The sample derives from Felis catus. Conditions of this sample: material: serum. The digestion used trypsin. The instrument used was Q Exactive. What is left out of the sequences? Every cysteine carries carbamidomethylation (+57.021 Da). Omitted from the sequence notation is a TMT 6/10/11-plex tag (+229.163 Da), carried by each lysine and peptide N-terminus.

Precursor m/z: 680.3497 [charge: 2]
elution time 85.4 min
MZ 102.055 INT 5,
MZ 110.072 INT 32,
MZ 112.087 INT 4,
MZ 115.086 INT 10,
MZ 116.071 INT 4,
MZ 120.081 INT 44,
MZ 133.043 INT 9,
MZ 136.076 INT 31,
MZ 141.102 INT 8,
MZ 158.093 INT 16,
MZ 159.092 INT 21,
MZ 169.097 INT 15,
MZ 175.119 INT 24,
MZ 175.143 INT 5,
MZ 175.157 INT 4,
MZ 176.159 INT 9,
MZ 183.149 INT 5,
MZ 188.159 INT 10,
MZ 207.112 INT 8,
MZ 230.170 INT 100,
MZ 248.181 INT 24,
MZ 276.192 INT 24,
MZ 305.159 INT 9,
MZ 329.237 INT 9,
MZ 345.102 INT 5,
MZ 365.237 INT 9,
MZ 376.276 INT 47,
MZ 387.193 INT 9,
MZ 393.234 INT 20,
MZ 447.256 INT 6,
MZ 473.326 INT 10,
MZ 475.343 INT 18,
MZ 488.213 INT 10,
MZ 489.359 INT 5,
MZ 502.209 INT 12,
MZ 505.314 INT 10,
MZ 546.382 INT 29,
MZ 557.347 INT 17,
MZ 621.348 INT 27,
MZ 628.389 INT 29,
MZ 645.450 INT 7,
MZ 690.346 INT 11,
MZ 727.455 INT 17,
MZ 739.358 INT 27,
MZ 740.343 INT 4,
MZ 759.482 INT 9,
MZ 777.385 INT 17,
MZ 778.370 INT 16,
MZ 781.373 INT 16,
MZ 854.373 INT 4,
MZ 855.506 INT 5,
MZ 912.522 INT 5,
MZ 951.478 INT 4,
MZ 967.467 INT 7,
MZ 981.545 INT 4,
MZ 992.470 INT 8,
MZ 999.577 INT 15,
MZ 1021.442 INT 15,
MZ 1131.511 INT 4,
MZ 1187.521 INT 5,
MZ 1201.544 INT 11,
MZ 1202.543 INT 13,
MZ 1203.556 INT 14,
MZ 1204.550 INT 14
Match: YLDCLGSFR
Probability correct: 99%
Mods: only the fixed ones
Calculated monoisotopic mass: 1358.6856 Da
Bond coverage: 6 of 8
Protein's organism: Felis catus
Precursor neutral mass: 1358.685 Da
Residues whose order the peaks leave open: L5-G6, S7-F8
Interpreted peaks:
- y1, 175.119
- y6, 739.358
- y7, 854.373
- y8, 967.467
- b1, 393.234
- b3, 621.348
- b4, 781.373
- b6, 951.478
- y1-NH3, 158.093
- y2-NH3, 305.159
- a1, 365.237
- immonium R-NH3, 112.087
- immonium F, 120.081
- immonium C(cam), 133.043
- immonium Y, 136.076
- intact tag, 230.170